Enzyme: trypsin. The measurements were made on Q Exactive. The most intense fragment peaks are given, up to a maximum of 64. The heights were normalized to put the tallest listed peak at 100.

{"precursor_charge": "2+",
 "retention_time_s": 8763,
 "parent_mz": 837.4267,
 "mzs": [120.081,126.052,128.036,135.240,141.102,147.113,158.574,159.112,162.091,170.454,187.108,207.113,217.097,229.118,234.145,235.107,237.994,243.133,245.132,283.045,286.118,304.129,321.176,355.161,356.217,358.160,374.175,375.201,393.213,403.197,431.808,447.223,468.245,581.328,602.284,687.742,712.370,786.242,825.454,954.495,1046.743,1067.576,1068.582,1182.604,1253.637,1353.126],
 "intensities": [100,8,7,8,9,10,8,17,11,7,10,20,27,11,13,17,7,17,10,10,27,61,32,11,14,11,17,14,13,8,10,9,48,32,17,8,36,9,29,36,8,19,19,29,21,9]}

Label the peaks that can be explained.
y1 +K (147.113); y2 +S (234.145); y3 +S (321.176); y4 +F (468.245); y5 +L (581.328); y6 +M (712.370); y7 +I (825.454); y8 +E (954.495); y9 +L (1067.576); y10 +D (1182.604); y11 +A (1253.637); b2 +FS (235.107); b2-18 (217.097); b3-18 (304.129); b4-18 (403.197); a2 (207.113); internal SV-28 (159.112); internal SV (187.108); internal DL (229.118); internal LE (243.133); internal IM (245.132); internal LEI (356.217); internal DLE (358.160); internal EIM (374.175); imm. F (120.081); y9 M+1 (1068.582)

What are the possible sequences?
- FSSVADLEIMLFSSK (99%)

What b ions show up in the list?
b2.

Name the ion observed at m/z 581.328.
m/z 581.328: y5, the last 5 residues (LFSSK), charge 1+.